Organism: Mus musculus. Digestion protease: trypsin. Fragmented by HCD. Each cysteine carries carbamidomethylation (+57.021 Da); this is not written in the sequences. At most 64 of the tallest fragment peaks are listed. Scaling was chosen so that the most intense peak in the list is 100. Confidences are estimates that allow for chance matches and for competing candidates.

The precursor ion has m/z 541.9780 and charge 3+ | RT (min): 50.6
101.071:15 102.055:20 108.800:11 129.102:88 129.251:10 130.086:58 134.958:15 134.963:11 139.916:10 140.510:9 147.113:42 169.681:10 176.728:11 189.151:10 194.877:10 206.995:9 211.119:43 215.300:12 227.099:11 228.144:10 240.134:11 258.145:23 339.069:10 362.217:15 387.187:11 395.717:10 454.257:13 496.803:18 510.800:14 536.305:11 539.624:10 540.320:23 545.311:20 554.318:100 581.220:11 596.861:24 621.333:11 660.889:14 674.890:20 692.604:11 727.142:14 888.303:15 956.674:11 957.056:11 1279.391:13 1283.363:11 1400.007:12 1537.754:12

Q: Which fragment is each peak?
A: 554.318 b10^2, 129.102 y1-H2O, 130.086 y1-NH3, 211.119 b2-NH3, 147.113 y1, 258.145 y2-H2O, 102.055 imm. E, 545.311 b10-H2O^2, 674.890 b12^2, 101.071 imm. Q, 362.217 b6^2, 510.800 b9^2, 454.257 b8^2, 387.187 y3-NH3, 536.305 precursor-NH3^3, 228.144 b2

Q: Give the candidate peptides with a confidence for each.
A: ARPRLEPSLSIQEK (prob. 99%)

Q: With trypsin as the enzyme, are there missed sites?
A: 1 missed, following R4.